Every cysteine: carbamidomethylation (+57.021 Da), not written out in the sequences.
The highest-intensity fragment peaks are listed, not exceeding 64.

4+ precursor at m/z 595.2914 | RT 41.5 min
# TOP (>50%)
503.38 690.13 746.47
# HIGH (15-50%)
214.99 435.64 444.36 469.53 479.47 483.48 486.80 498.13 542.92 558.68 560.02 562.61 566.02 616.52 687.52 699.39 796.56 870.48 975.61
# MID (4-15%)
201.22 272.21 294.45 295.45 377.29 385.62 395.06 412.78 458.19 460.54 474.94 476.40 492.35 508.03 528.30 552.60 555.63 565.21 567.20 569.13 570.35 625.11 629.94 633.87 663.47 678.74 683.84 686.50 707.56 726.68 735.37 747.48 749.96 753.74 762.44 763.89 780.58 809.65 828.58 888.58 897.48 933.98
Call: QHSSSNM[+15.9949]VIM[+15.9949]LIGNKSDLESR
Conf.: confident
Chemical formula: C96H164N30O36S2 | Mass error: -0.0 ppm | Matched intensity: 33% | Bond coverage: 6 of 20 | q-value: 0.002 | Source protein: RAB2B, member RAS onco family (RAB2B, A0A8D0MP41) | Protein positions: 106-126
Peak annotations: {"y12 2+": 690.13, "y13 2+": 746.47, "y9 2+": 503.38, "y11 2+": 616.52, "y10 2+": 560.02, "b8 2+": 444.36, "b12 2+": 687.52, "y8 2+": 474.94}

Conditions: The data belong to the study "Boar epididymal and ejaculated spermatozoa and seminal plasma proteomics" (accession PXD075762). In terms of species, the sample is from Sus scrofa domesticus. The study characterises the proteomes of boar epididymal spermatozoa, ejaculated spermatozoa and seminal plasma to identify seminal plasma proteins bound to ejaculated sperm. Pooled samples from several boars were separated by SDS-PAGE into 20 gel bands each, and each band was analysed by nanoLC-MS/MS, in technical triplicate for the sperm samples. Conditions of this sample: strain: Pietrain; material: epididymal spermatozoa; health: mature fertile; fraction: gel band 14; extract: SDS extraction, SDS-PAGE in-gel tryptic digest. Enzyme: trypsin. Recorded with CID fragmentation (instrument: LTQ Orbitrap Velos). MS2 resolution: low (0.5 m/z tolerance).